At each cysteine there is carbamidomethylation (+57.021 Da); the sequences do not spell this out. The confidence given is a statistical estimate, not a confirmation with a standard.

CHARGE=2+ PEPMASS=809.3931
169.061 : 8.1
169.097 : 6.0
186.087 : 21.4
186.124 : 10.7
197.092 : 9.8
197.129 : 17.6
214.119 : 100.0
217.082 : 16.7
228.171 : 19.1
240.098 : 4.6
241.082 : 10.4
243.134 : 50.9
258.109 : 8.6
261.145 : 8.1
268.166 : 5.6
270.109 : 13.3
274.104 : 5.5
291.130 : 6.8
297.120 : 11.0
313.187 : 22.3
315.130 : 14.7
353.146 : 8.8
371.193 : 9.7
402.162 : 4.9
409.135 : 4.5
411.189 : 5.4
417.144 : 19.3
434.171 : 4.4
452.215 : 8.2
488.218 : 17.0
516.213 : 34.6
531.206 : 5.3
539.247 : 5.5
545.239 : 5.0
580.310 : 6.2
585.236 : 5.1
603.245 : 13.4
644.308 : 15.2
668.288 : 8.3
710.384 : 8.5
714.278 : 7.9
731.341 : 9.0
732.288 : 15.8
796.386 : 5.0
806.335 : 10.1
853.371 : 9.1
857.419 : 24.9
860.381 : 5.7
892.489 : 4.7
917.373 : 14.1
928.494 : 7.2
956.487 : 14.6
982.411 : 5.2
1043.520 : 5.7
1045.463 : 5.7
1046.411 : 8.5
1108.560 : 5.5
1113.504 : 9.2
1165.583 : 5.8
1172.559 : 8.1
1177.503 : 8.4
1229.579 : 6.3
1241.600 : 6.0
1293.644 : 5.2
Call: VNVKPGDM(ox)VSEGQEL
Reliability: 99%
Elemental formula: C67H112N18O26S | Theoretical neutral mass: 1616.7716 Da | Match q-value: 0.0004 | Taxon: Caenorhabditis elegans | Observed mass: 1616.772 Da | Termini: one end was not made by the enzyme | Residues whose order the peaks leave open: V1-N2, P5-D7, E14-L15
Ions assigned:
y2+	261.15
y11+	1177.50
b2+	214.12
b3+	313.19
b7+	710.38
b8+	857.42
b9+	956.49
b10+	1043.52
b11+	1172.56
b12+	1229.58
y2-H2O+	243.13
y3-H2O+	371.19
y11-CH4SO+	1113.50
y12-CH4SO+	1241.60
b2-NH3+	197.09
b9-CH4SO+	892.49
b11-CH4SO+	1108.56
b12-CH4SO+	1165.58
b13-CH4SO+	1293.64
a2+	186.12
a9+	928.49
int PGD	270.11
int SEG	274.10
int EGQ-H2O	297.12
int EGQ	315.13
int SEGQ	402.16
int PGDM(ox)	417.14
int PGDM(ox)V	516.21
int PGDM(ox)VS	603.25

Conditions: Organism: Caenorhabditis elegans. Sample details: strain: syp-4::ha(ie29); gfp::cosa-1(meIs8); genotype: HA-tagged SYP-4, GFP-tagged COSA-1; material: meiotic nuclei from germline; time: young adult (48 hours after L1); medium: peptone-enriched nematode growth medium with E. coli OP50; treatment: bait: anti-HA antibody (SYP-4::HA); extract: anti-HA immunoprecipitation, in-gel digestion. Enzyme: chymotrypsin.